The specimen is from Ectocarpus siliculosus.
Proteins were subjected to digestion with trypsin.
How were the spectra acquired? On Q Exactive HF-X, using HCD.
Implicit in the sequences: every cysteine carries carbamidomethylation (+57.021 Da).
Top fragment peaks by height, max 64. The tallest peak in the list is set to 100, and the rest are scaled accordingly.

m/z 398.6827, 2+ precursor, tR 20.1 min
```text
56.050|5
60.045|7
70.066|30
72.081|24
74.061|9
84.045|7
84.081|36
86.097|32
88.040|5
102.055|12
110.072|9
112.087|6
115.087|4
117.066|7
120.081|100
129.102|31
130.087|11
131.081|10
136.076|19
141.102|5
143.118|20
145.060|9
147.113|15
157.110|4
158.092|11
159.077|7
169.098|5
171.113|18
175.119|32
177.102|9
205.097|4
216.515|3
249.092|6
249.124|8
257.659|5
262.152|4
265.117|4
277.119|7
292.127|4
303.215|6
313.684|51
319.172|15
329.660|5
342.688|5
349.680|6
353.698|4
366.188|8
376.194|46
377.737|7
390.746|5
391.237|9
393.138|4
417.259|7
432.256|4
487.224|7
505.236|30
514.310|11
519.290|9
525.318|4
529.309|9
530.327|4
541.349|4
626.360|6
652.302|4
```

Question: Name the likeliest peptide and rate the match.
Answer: SGFEGGSR
P(correct): 99%

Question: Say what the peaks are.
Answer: 175.119 is y1, 262.152 is y2, 319.172 is y3, 376.194 is y4, 505.236 is y5, 652.302 is y6, 145.060 is b2, 292.127 is b3, 158.092 is y1-NH3, 487.224 is y5-H2O, 60.045 is a1, 117.066 is a2, 84.045 is imm(E-H2O), 102.055 is imm(E), 112.087 is imm(R-NH3), 120.081 is imm(F)

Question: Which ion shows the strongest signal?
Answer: m/z 120.081 represents imm(F), namely the immonium ion of phenylalanine.

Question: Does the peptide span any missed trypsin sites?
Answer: None present.